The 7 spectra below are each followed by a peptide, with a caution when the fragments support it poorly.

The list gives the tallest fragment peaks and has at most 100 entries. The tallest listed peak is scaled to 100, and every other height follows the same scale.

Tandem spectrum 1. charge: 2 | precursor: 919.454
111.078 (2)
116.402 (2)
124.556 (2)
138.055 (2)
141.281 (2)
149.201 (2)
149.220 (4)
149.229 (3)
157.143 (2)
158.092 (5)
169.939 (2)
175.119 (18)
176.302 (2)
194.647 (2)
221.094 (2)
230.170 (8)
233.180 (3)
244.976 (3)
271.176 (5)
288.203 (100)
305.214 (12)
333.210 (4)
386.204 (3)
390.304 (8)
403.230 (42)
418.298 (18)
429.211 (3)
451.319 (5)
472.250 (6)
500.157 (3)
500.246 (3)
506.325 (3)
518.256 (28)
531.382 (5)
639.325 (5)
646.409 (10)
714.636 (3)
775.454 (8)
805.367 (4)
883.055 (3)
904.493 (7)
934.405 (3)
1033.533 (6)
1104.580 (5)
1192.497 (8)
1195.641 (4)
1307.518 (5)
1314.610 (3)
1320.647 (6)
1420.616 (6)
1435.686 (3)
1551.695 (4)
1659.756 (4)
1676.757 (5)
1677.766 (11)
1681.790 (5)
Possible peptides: {"[TMTpro]-LLDEEEATDN[Deamidated]DLR": 0.99}
Calculated monoisotopic mass: 1836.8914 Da
Peak labels: [(158.092, "y1-NH3"), (175.119, "y1"), (271.176, "y2-NH3"), (288.203, "y2"), (305.214, "whole tag"), (386.204, "y3-NH3"), (390.304, "a1"), (403.230, "y3"), (418.298, "b1"), (500.246, "y4-H2O"), (518.256, "y4"), (531.382, "b2"), (646.409, "b3"), (775.454, "b4"), (805.367, "y7"), (904.493, "b5"), (934.405, "y8"), (1033.533, "b6"), (1104.580, "b7"), (1192.497, "y10"), (1307.518, "y11"), (1320.647, "b9"), (1420.616, "y12"), (1435.686, "b10")]

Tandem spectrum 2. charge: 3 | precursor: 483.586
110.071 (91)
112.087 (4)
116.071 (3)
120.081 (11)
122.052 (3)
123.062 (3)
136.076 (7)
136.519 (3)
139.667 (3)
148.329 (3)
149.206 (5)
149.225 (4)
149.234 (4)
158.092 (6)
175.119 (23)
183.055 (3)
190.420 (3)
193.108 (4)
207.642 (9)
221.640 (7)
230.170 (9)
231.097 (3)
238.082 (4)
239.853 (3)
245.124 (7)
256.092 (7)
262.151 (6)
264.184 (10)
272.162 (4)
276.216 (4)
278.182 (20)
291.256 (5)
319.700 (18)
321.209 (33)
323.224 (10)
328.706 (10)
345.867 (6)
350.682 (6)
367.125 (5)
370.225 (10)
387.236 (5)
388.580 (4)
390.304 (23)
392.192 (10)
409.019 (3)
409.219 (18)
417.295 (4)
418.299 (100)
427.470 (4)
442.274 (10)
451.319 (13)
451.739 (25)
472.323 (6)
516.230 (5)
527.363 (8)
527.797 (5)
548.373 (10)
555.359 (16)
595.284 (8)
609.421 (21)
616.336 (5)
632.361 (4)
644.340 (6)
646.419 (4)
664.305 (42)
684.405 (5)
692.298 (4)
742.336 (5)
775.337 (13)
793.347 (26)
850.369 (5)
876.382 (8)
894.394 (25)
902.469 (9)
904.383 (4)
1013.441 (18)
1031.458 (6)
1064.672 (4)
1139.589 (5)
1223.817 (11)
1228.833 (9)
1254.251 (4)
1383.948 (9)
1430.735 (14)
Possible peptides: {"[TMTpro]-LHTES[Dehydrated]GEFSR": 0.85}
Calculated monoisotopic mass: 1447.7380 Da
Peak labels: [(110.071, "imm H"), (112.087, "imm R-NH3"), (120.081, "imm F"), (158.092, "y1-NH3"), (175.119, "y1"), (231.097, "int(TE)"), (238.082, "int(ES[Dehydrated]G-H2O)"), (245.124, "y2-NH3"), (256.092, "int(ES[Dehydrated]G)"), (262.151, "y2"), (278.182, "b2^2"), (319.700, "b3-H2O^2"), (328.706, "b3^2"), (390.304, "a1"), (392.192, "y3-NH3"), (409.219, "y3"), (418.299, "b1"), (516.230, "y9^2"), (527.363, "a2"), (555.359, "b2"), (595.284, "y5"), (664.305, "y6"), (775.337, "y7-H2O"), (793.347, "y7"), (876.382, "y8-H2O"), (894.394, "y8"), (1013.441, "y9-H2O"), (1031.458, "y9")]

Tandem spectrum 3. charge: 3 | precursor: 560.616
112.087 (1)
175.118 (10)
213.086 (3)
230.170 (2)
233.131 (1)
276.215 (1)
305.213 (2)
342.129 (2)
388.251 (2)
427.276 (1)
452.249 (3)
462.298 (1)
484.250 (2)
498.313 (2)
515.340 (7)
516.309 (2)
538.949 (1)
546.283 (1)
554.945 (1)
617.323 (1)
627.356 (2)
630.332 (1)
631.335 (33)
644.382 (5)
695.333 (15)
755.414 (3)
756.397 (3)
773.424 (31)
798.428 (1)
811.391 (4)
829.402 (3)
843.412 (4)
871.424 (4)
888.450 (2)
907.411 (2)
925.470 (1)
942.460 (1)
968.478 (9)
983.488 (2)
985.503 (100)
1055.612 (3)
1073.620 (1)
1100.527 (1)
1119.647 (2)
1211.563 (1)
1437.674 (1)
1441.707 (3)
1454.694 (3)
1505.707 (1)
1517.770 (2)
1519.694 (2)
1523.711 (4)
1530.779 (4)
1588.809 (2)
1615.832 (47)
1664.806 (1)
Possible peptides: {"[TMTpro]-M[Oxidation]QDPDEEALRR": 0.99}
Calculated monoisotopic mass: 1678.8269 Da | Specificity: one end was not made by the enzyme
Peak labels: [(112.087, "imm R-NH3"), (175.118, "y1"), (213.086, "int(DP)"), (305.213, "whole tag"), (342.129, "int(PDE)"), (427.276, "y3-NH3"), (452.249, "b1"), (484.250, "y8-H2O^2"), (498.313, "y4-NH3"), (515.340, "y4"), (516.309, "b2-CH4SO"), (554.945, "precursor-NH3^3"), (627.356, "y5-NH3"), (631.335, "b3-CH4SO"), (644.382, "y5"), (695.333, "b3"), (755.414, "y6-H2O"), (756.397, "y6-NH3"), (773.424, "y6"), (843.412, "b5-CH4SO"), (871.424, "y7-NH3"), (888.450, "y7"), (907.411, "b5"), (968.478, "y8-NH3"), (985.503, "y8"), (1100.527, "y9"), (1211.563, "y10-NH3"), (1505.707, "b10")]

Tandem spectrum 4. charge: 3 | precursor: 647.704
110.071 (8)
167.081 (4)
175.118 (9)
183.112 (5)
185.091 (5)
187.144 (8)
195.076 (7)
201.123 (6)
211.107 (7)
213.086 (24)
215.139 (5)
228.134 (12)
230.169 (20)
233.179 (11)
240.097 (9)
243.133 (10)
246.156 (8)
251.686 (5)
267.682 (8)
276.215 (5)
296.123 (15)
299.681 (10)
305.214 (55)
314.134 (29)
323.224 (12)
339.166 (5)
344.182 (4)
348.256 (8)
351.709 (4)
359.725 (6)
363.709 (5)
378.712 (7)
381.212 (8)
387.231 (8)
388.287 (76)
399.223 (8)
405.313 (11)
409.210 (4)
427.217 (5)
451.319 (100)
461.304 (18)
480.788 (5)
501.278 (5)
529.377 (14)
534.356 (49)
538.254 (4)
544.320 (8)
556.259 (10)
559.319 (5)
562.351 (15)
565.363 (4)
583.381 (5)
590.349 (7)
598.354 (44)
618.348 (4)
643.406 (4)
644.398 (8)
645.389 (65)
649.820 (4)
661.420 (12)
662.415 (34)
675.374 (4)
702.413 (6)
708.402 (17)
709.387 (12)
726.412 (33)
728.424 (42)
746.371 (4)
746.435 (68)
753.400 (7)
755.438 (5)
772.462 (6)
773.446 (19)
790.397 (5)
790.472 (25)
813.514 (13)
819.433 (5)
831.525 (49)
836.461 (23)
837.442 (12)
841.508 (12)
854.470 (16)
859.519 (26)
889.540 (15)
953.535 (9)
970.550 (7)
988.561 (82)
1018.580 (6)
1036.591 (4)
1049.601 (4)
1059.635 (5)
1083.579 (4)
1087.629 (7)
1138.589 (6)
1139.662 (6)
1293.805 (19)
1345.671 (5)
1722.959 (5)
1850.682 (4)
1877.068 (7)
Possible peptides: {"K[TMTpro]PDTIEVQQM[Oxidation]K[TMTpro]": 0.98}
Calculated monoisotopic mass: 1940.0898 Da
Peak labels: [(267.682, "y2-CH4SO^2"), (296.123, "int(PDT-H2O)"), (299.681, "y2^2"), (305.214, "whole tag"), (314.134, "int(PDT)"), (344.182, "int(TIE)"), (363.709, "y3^2"), (405.313, "a1"), (427.217, "int(PDTI)"), (451.319, "y1"), (534.356, "y2-CH4SO"), (544.320, "b7^2"), (556.259, "int(PDTIE)"), (598.354, "y2"), (645.389, "b3"), (662.415, "y3-CH4SO"), (708.402, "y3-H2O"), (709.387, "y3-NH3"), (726.412, "y3"), (728.424, "b4-H2O"), (746.435, "b4"), (790.472, "y4-CH4SO"), (831.525, "a5"), (836.461, "y4-H2O"), (837.442, "y4-NH3"), (841.508, "b5-H2O"), (854.470, "y4"), (859.519, "b5"), (889.540, "y5-CH4SO"), (953.535, "y5"), (970.550, "b6-H2O"), (988.561, "b6"), (1018.580, "y6-CH4SO"), (1059.635, "a7"), (1087.629, "b7")]

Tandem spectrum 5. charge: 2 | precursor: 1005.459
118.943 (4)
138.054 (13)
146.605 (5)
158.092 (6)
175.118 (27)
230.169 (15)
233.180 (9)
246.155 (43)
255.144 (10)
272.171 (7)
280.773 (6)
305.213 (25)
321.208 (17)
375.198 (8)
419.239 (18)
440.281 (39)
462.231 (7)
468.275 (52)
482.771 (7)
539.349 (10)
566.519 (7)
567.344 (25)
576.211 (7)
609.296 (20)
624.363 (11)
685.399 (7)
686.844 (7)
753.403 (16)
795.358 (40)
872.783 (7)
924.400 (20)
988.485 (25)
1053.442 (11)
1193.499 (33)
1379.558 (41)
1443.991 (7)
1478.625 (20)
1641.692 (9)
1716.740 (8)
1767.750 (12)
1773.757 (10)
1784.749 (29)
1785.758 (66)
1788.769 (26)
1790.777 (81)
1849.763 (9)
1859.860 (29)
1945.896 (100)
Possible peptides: {"[TMTpro]-YVGEGM[Oxidation]EEGEFSEAR": 0.99}
Calculated monoisotopic mass: 2008.9009 Da | Specificity: one end was not made by the enzyme
Peak labels: [(158.092, "y1-NH3"), (175.118, "y1"), (246.155, "y2"), (305.213, "whole tag"), (375.198, "y3"), (440.281, "a1"), (462.231, "y4"), (468.275, "b1"), (539.349, "a2"), (567.344, "b2"), (609.296, "y5"), (624.363, "b3"), (753.403, "b4"), (795.358, "y7"), (924.400, "y8"), (1053.442, "y9"), (1193.499, "y11-CH4SO"), (1379.558, "y13-CH4SO"), (1478.625, "y14-CH4SO")]

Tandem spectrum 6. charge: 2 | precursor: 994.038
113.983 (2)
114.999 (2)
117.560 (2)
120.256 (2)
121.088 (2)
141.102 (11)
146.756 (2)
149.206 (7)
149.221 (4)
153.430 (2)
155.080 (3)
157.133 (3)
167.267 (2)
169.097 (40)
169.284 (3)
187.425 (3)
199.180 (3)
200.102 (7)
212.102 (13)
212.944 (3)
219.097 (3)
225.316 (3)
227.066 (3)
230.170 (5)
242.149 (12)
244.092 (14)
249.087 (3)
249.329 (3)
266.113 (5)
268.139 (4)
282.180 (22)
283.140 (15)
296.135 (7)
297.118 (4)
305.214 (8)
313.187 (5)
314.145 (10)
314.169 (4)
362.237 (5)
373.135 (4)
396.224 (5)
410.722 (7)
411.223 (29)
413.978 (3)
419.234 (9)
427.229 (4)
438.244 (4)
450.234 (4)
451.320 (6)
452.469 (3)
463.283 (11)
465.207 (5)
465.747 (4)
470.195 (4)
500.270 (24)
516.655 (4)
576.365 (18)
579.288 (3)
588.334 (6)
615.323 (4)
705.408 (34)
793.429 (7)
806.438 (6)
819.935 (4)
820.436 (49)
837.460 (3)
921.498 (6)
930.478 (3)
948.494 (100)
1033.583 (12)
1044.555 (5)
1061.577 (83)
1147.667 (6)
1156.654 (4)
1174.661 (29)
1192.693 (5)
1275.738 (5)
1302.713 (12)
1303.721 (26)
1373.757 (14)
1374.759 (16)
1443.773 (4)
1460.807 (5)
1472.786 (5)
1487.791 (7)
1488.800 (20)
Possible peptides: {"[TMTpro]-GTLEDQIIQANPALEA": 0.99}
Calculated monoisotopic mass: 1986.0594 Da | Specificity: one end was not made by the enzyme
Peak labels: [(141.102, "int(PA-CO)"), (169.097, "int(PA)"), (200.102, "int(QA)"), (212.102, "int(NP)"), (219.097, "y2"), (242.149, "int(QI)"), (244.092, "int(DQ)"), (282.180, "int(PAL)"), (283.140, "int(ANP)"), (305.214, "whole tag"), (313.187, "int(IQA)"), (314.145, "int(QAN)"), (314.169, "y3-H2O"), (362.237, "b1"), (373.135, "int(EDQ)"), (396.224, "int(NPAL)"), (411.223, "int(PALE)"), (427.229, "int(IQAN)"), (463.283, "b2"), (500.270, "y5"), (576.365, "b3"), (705.408, "b4"), (820.436, "b5"), (930.478, "b6-H2O"), (948.494, "b6"), (1033.583, "a7"), (1044.555, "b7-NH3"), (1061.577, "b7"), (1156.654, "b8-H2O"), (1174.661, "b8"), (1302.713, "b9"), (1373.757, "b10"), (1374.759, "b10 M+1"), (1487.791, "b11")]

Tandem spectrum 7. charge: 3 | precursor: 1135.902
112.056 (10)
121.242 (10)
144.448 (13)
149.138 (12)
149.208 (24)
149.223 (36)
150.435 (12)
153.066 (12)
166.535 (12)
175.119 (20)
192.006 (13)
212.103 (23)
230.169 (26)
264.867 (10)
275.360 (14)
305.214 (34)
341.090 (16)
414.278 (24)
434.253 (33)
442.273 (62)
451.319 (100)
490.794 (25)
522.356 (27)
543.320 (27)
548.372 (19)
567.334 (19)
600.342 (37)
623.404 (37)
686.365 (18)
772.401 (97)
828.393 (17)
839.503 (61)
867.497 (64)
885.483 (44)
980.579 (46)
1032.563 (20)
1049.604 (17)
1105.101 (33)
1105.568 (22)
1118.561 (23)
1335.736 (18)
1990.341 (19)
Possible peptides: {"[+304.2071]-HTGPGILSM[+15.9949]ANAGPNTN[+0.9840]GSQFFIC[+45.9877]TAK[+304.2071]": 0.60, "[+304.2071]-HTGPGILSM[+15.9949]ANAGPN[+0.9840]TNGSQFFIC[+45.9877]TAK[+304.2071]": 0.15, "[+304.2071]-HTGPGILSM[+15.9949]AN[+0.9840]AGPNTNGSQFFIC[+45.9877]TAK[+304.2071]": 0.15}
Peak labels for the first candidate: [(212.103, "int(PN)"), (305.214, "whole tag"), (414.278, "a1"), (434.253, "b6^2"), (442.273, "b1"), (451.319, "y1"), (490.794, "b7^2"), (522.356, "y2"), (543.320, "b2"), (600.342, "b3"), (623.404, "y3"), (772.401, "y4"), (839.503, "a6"), (867.497, "b6"), (885.483, "y5"), (980.579, "b7"), (1049.604, "b8-H2O"), (1335.736, "b11-CH4SO")]

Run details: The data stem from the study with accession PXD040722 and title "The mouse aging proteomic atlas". Sample organism: Mus musculus. The proteins were cleaved with trypsin. Instrument | Orbitrap Fusion Lumos.